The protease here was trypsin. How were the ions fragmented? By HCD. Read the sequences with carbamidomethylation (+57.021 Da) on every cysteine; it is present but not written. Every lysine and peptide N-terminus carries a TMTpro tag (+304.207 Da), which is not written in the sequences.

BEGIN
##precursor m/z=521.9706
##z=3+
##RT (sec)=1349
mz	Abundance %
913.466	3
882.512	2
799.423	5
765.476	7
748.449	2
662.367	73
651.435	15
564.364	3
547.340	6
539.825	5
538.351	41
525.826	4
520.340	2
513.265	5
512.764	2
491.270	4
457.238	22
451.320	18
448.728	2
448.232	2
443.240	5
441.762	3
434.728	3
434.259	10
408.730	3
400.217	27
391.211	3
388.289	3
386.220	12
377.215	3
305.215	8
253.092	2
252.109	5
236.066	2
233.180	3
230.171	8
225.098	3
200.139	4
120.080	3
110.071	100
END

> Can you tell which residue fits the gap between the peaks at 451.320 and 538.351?
The gap equals 87.031 and corresponds to serine (S), which has a residue mass of 87.032.

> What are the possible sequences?
ELDHNISK
Probability: 99%

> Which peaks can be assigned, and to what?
{"y1": 451.320, "y2": 538.351, "y3": 651.435, "y4": 765.476, "b1": 434.259, "b2": 547.340, "b3": 662.367, "b4": 799.423, "b4^2": 400.217, "b5": 913.466, "b5^2": 457.238, "y2-18": 520.340, "y4-17": 748.449, "b4-18^2": 391.211, "b5-18^2": 448.232, "b5-17^2": 448.728, "DH-28 internal": 225.098, "HN internal": 252.109, "DH internal": 253.092, "immonium H": 110.071, "tag ion": 305.215}